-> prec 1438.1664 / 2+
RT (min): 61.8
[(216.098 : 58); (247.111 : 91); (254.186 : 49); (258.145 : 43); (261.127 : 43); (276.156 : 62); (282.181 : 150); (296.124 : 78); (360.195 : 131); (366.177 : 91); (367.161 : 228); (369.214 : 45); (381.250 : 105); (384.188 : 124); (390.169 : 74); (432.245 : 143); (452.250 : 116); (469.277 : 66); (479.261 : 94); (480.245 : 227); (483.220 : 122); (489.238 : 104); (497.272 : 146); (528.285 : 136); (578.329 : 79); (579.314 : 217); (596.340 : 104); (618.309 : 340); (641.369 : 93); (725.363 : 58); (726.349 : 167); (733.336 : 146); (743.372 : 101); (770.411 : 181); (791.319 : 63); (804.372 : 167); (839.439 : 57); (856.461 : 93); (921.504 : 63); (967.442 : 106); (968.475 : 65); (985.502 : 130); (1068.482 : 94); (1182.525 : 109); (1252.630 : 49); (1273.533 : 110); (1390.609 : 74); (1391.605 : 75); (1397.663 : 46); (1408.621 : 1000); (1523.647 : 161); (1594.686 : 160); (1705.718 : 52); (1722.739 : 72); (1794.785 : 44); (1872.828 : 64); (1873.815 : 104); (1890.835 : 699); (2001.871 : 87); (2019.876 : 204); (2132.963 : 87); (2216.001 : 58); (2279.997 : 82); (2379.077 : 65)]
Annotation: 276.156 = y2+ +EK, 432.245 = y4+ +GV, 618.309 = y6+ +GE, 733.336 = y7+ +D, 804.372 = y8+ +A, 967.442 = y9+ +Y, 1068.482 = y10+ +T, 1182.525 = y11+ +N, 1408.621 = y13+ +PE, 1523.647 = y14+ +D, 1594.686 = y15+ +A, 1722.739 = y16+ +Q, 1890.835 = y18+ +PA, 2019.876 = y19+ +E, 2132.963 = y20+ +I, 2279.997 = y21+ +M[Oxidation], 2379.077 = y22+ +V, 216.098 = b2+ +QS, 384.188 = b4+ +PA, 497.272 = b5+ +I, 596.340 = b6+ +V, 743.372 = b7+ +M[Oxidation], 856.461 = b8+ +I, 985.502 = b9+ +E, 258.145 = y2-H2O+, 1390.609 = y13-H2O+, 1391.605 = y13-NH3+, 1705.718 = y16-NH3+, 1872.828 = y18-H2O+, 1873.815 = y18-NH3+, 2001.871 = y19-H2O+, 2216.001 = y21-CH4SO+, 296.124 = b3-NH3+, 366.177 = b4-H2O+, 367.161 = b4-NH3+, 479.261 = b5-H2O+, 480.245 = b5-NH3+, 578.329 = b6-H2O+, 579.314 = b6-NH3+, 725.363 = b7-H2O+, 726.349 = b7-NH3+, 839.439 = b8-NH3+, 921.504 = b9-CH4SO+, 968.475 = b9-NH3+, 469.277 = a5+, 247.111 = int(VM[Oxidation]), 261.127 = int(M[Oxidation]I), 282.181 = int(PAI), 360.195 = int(IVM[Oxidation]), 369.214 = int(SPAI), 381.250 = int(PAIV), 390.169 = int(M[Oxidation]IE), 483.220 = int(PAQAD), 489.238 = int(VM[Oxidation]IE), 528.285 = int(PAIVM[Oxidation]), 641.369 = int(PAIVM[Oxidation]I)
Proposed sequence: QSPAIVM[Oxidation]IEPAQADPENTYADGEGVEK (almost certain)
Molecular formula: C122H191N31O47S
Monoisotopic mass: 2874.3229 Da
Mass error: -1.6 ppm
Intensity explained: 92%
Backbone bonds with an ion: 19 of 26
Organism: Entamoeba histolytica
Precursor neutral mass: 2874.318 Da
Residues the ladder does not order: Q1-S2, P3-A4, P10-A11, P15-E16, G22-E23, G24-V25, E26-K27

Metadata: Sample organism: Entamoeba histolytica HM-1:IMSS. Recorded for this sample: strain: HM-1:IMSS; material: trophozoites; genotype: empty vector (pEhEx-HA mock); treatment: DSP crosslinking; medium: BIS medium; extract: anti-HA co-immunoprecipitation eluate. The proteins underwent trypsin digestion. Note that the instrument was Orbitrap Fusion Lumos.